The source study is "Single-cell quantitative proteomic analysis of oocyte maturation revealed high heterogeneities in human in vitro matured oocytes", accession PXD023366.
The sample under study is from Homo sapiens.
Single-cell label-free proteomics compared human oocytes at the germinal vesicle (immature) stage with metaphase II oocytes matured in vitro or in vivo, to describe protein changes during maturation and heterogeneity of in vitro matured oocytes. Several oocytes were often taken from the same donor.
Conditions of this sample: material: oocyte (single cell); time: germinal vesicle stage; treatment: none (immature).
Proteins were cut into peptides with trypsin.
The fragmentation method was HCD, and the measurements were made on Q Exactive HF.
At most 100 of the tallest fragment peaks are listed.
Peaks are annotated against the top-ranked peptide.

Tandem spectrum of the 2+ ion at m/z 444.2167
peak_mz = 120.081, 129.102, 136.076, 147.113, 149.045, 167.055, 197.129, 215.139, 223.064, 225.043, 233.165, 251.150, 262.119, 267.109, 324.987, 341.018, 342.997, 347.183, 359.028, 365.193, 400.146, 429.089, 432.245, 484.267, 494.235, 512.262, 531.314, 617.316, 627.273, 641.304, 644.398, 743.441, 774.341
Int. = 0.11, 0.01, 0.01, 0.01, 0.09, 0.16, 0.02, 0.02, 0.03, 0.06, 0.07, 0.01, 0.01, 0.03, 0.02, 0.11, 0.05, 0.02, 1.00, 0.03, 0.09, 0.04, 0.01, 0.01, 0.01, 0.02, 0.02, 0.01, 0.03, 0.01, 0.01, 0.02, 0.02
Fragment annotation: 400.146 (y3+); 627.273 (y5+); 774.341 (y6+); 233.165 (a2+); 120.081 (immonium F)
Top candidate: LFNIHED (90%)
Modified residues: none
Chemical formula: C40H58N10O13
Monoisotopic mass: 886.4185 Da
Precursor error: +0.4 ppm
Intensity explained: 15%
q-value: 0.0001
Species: Homo sapiens
Measured neutral mass: 886.419 Da
Residues whose order the peaks leave open: N3-I4, H5-D7